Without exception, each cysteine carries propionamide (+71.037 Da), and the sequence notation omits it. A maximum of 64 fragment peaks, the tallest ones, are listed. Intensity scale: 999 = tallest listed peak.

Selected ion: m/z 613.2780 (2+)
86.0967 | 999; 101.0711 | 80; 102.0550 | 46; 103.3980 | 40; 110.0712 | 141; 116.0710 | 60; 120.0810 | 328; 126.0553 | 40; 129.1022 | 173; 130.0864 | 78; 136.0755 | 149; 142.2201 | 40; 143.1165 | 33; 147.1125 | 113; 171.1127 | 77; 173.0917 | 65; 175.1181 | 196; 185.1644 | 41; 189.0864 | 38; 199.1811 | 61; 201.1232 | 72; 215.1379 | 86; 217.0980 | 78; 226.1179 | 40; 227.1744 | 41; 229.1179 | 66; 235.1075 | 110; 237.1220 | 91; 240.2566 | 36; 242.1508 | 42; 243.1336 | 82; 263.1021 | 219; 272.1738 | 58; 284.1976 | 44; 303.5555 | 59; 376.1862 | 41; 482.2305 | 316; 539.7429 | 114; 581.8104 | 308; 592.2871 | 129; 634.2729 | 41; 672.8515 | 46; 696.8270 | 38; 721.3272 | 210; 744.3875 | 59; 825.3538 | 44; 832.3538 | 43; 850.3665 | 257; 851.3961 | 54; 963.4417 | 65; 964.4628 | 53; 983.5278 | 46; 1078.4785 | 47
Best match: FDIEECRDK
Assignment confidence: 99%
Runners-up: n/a
Error: -2.5 ppm | Cleavages seen: 6 of 8 | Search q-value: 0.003 | From protein: Thiosulfate sulfurtransferase (TST, P00586) | Precursor neutral mass: 1224.541 Da | Cleavage: one end was not made by the enzyme | Order not shown by the fragments: C6-D8
Explained peaks:
ion	m/z
L/I immonium	86.0967
E immonium	102.0550
F immonium	120.0810
y1-H2O	129.1022
y1-NH3	130.0864
y1	147.1125
internal-DI-CO	201.1232
internal-IE-CO	215.1379
internal-DI	229.1179
a2	235.1075
internal-IE	243.1336
b2	263.1021
b3	376.1862
y7^2	482.2305
y8^2	539.7429
y4	592.2871
b5	634.2729
y5	721.3272
y6-H2O	832.3538
y6	850.3665
y8	1078.4785

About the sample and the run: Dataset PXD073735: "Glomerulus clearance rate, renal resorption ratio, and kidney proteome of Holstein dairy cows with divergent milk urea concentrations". Origin (species): Bos taurus. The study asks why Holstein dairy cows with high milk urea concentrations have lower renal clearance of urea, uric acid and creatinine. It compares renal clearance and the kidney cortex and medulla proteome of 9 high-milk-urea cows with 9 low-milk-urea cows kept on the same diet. Conditions of this sample: strain: German Holstein; material: kidney cortex and medulla; medium: total mixed ration, 15% crude protein. The peptides result from digestion with trypsin. The mass spectrometer was Q Exactive HF.